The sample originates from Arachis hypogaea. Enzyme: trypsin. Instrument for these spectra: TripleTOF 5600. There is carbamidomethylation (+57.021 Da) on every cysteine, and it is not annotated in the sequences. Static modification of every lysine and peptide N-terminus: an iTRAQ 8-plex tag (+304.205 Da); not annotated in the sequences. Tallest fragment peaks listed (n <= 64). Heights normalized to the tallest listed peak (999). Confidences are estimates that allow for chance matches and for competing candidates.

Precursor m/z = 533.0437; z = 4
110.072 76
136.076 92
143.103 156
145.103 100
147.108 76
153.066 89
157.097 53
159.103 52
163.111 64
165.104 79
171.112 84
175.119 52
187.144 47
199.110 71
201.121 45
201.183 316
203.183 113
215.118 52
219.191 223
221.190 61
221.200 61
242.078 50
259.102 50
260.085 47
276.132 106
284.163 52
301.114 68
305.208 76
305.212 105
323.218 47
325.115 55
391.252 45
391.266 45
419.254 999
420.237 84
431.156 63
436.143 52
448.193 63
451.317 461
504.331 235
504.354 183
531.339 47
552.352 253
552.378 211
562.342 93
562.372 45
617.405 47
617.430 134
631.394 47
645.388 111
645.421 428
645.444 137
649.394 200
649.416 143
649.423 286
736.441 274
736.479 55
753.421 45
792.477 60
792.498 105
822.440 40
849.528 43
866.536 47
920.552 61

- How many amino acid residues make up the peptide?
  14 amino acid residues.

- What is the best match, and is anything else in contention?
  NLIFQGDSTISPTK
Match confidence: 0.99

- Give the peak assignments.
  242.078 [int GDS-H2O] | 260.085 [int GDS] | 301.114 [int QGD] | 305.212 [whole tag] | 391.266 [a1] | 419.254 [b1] | 451.317 [y1] | 617.430 [a3] | 645.421 [b3] | 649.416 [y3] | 736.441 [y4] | 792.498 [b4] | 849.528 [y5] | 920.552 [b5]

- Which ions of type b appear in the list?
  b1, b3, b4 and b5.

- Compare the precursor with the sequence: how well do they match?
  That is an error of -25.0 ppm, since the calculated m/z is 533.0570.